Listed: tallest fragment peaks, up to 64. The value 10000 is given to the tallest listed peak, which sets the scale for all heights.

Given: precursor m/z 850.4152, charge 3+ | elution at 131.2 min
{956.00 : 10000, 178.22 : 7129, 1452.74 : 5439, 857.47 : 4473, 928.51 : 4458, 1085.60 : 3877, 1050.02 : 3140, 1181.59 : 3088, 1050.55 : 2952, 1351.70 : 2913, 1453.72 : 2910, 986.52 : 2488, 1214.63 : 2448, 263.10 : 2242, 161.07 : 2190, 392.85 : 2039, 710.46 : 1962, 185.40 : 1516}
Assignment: GMFDSTPTFLTHEVEANVLTSPR
Estimated confidence: 0.90
Not ruled out: none
Modified residues: none | Precursor error: -1.2 ppm | Explained intensity: 55% | Bonds covered: 7 of 22 | Species: Homo sapiens | Order not shown by the fragments: G1-T6, P7-L10, A16-R23
Explained peaks:
a2: 161.07
internal-FD: 263.10
y8: 857.47
y17++: 956.00
y9: 986.52
y10: 1085.60
y11: 1214.63
y12: 1351.70
y13: 1452.74

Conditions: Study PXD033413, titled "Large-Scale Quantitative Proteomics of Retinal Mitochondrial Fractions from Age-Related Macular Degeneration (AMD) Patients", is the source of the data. Species of origin: Homo sapiens. Conditions of this sample: material: retinal pigment epithelium, organelle-enriched fraction; clinical group: early AMD (Minnesota Grading System stage 2). Proteolysis: trypsin. Measurements were performed with Orbitrap Fusion Lumos as the instrument.